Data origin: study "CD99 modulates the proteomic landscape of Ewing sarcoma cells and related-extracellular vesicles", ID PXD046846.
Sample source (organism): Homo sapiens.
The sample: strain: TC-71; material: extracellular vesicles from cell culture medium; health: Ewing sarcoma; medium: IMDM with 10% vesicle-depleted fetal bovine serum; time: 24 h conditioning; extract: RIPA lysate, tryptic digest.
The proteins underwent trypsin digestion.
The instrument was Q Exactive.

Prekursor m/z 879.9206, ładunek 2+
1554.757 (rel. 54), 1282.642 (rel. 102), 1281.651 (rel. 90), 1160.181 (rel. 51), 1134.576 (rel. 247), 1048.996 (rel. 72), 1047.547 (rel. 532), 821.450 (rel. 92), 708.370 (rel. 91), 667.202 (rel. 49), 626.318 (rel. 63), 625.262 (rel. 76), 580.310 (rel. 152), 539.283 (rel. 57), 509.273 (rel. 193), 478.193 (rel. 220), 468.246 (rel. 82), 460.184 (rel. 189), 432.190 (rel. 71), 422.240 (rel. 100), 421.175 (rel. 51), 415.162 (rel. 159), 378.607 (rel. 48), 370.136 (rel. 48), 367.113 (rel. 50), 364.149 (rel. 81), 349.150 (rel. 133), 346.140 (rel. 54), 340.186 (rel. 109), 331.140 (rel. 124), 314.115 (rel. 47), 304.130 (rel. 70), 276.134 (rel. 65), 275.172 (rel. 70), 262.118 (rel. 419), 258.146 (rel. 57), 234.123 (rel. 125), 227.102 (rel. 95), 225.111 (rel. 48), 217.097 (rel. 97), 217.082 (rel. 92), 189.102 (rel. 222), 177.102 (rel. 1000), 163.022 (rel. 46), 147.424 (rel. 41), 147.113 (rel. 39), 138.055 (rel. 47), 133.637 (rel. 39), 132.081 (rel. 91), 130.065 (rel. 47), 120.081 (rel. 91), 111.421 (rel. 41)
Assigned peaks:
- y1 +K, 147.113
- y2 +Q, 275.172
- y3 +F, 422.240
- y4 +S, 509.273
- y5 +A, 580.310
- y6 +Q, 708.370
- y7 +L, 821.450
- y9 +PE, 1047.547
- y10 +S, 1134.576
- y11 +F, 1281.651
- y14 +GSE, 1554.757
- b2 +[Carbamidomethyl]-FG, 262.118
- b3 +S, 349.150
- b4 +E, 478.193
- b5 +F, 625.262
- y2-NH3, 258.146
- b3-H2O, 331.140
- b4-H2O, 460.184
- a1, 177.102
- a2, 234.123
- int(SE), 217.082
- int(PE), 227.102
- int(FQ), 276.134
- int(PEL), 340.186
- int(SEF-H2O), 346.140
- int(SEF), 364.149
- int(GSEF), 421.175
- int(PELQ), 468.246
- int(PELQA), 539.283
- int(PELQAS), 626.318
- imm(F), 120.081
Proposed peptides:
1. [Carbamidomethyl]-FGSEFSPELQASFQK 90%
PTMs: carbamidomethylation on the N-terminus
Elemental formula: C80H115N19O26
Theoretical neutral mass: 1757.8261 Da
Error: +0.3 ppm
Bonds covered: 13 of 14
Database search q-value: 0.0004
Protein's organism: Bos taurus
Neutral mass: 1757.827 Da
Stretches of unproven order: P7-E8